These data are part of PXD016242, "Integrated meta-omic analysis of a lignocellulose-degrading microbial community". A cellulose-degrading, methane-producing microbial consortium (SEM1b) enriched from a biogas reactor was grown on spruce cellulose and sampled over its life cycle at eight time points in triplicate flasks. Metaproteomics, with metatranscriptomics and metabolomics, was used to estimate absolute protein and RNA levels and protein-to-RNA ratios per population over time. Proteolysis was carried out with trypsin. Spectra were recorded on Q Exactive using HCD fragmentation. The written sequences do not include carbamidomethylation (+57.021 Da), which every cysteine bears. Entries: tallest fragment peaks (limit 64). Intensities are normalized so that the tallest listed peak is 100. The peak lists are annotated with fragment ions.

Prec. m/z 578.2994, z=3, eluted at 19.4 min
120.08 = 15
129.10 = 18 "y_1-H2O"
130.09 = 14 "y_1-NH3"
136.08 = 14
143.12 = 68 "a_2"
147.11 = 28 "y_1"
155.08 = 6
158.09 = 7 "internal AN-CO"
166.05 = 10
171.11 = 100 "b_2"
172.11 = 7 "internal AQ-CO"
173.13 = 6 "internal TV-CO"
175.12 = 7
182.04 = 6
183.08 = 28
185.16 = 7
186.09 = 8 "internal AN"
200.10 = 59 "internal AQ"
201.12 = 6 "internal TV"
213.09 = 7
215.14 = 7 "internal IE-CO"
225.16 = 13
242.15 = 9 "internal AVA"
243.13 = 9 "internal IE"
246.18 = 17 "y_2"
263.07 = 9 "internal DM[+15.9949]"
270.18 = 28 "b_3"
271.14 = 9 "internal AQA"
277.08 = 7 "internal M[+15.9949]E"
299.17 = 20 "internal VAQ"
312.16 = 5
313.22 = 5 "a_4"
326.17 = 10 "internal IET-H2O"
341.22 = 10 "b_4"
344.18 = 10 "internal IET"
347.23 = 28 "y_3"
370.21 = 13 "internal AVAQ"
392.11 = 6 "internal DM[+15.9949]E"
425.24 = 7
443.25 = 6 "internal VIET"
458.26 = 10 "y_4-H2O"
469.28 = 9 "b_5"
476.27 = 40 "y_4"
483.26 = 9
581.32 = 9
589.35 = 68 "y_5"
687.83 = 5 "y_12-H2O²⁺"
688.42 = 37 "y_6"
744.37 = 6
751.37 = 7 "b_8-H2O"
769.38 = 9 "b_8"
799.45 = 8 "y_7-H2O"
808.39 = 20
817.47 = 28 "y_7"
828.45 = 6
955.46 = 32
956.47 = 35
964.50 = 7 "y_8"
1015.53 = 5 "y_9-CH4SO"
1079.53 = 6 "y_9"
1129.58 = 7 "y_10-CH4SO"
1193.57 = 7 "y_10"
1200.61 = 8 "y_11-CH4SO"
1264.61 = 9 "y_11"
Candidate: VAVAQANDM[+15.9949]EVIETVK
Probability correct: 99%
Elemental formula: C73H125N19O27S | Calculated mass: 1731.8713 Da | Error: +2.9 ppm | Explained intensity: 77% | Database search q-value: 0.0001 | Source protein: Phosphate butyryltransferase (ptb2, B5YA15) | Residues: 19-34 | Taxon: Coprothermobacter proteolyticus | Observed mass: 1731.876 Da | Order not fixed by the main ion series: V1-A2